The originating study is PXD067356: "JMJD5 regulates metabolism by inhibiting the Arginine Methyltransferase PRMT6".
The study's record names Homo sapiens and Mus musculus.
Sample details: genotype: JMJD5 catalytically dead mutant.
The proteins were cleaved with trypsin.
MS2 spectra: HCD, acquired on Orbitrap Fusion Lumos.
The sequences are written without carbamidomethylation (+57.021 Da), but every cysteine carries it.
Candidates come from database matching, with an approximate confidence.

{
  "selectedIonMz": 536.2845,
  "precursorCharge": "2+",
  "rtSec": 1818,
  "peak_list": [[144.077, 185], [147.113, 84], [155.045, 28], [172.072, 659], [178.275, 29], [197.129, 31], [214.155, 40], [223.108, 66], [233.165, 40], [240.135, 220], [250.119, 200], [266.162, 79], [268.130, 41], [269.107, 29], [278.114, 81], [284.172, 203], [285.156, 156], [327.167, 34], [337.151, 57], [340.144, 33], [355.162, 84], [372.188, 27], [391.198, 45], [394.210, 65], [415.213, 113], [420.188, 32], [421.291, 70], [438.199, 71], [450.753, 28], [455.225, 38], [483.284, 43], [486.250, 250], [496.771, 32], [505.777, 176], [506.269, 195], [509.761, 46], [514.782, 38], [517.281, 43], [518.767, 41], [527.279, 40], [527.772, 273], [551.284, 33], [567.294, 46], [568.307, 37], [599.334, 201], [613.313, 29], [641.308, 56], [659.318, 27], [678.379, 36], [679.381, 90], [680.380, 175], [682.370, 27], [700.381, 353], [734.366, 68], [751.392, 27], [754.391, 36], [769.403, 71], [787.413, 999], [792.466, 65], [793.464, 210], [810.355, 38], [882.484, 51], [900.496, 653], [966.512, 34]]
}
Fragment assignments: y7 = 787.413, b1 = 172.072, y8 = 900.496, y6 = 700.381, precursor-NH3++ = 527.772, y4 = 486.250, y2 = 284.172, y5 = 599.334, a1 = 144.077, b2 = 285.156, y3 = 415.213, y1 = 147.113, b3-NH3 = 355.162, y2-H2O = 266.162, y7-H2O = 769.403, y7++ = 394.210, y8-H2O = 882.484, b2-NH3 = 268.130, precursor-H2O++ = 527.279, b4-H2O = 455.225, b5-H2O = 568.307, int AMH = 340.144, int MH = 269.107, y8++ = 450.753, b3 = 372.188, y6-H2O = 682.370
Assignment: (carb)-QISTLAMHK (0.80)